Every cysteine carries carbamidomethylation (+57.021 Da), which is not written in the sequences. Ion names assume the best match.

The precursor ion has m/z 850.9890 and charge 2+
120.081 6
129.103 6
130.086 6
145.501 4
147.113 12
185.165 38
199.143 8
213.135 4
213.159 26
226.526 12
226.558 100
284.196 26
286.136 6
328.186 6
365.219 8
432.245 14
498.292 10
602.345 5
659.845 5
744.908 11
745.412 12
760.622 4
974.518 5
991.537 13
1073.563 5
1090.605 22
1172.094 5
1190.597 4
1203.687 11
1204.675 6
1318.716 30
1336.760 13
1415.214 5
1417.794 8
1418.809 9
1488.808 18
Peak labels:
immonium F	120.081
y1-H2O+	129.103
y1-NH3+	130.086
y1+	147.113
a2+	185.165
b2+	213.159
b3+	284.196
VDI internal	328.186
y3+	365.219
y7++	432.245
b5+	498.292
y10++	602.345
y13++	744.908
y13++ isotope	745.412
y8-NH3+	974.518
y8+	991.537
y9-NH3+	1073.563
y9+	1090.605
y10+	1203.687
y11+	1318.716
b12+	1336.760
y12+	1417.794
y12+ isotope	1418.809
y13+	1488.808
Sequences that fit:
1) VIAVDIVQNRLDFAK, 99%
Chemical formula: C77H129N21O22
Mass error: +0.8 ppm
Intensity explained: 66%
Protein match: Enoyl reductase (ER) domain-containing protein (FOMPIDRAFT_1022297, S8FR83)
Observed mass: 1699.963 Da

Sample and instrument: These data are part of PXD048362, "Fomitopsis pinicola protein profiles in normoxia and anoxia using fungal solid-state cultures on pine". Sample origin: Fomitopsis pinicola. Peptides were generated by digestion with trypsin. Data were collected on Orbitrap Exploris 480.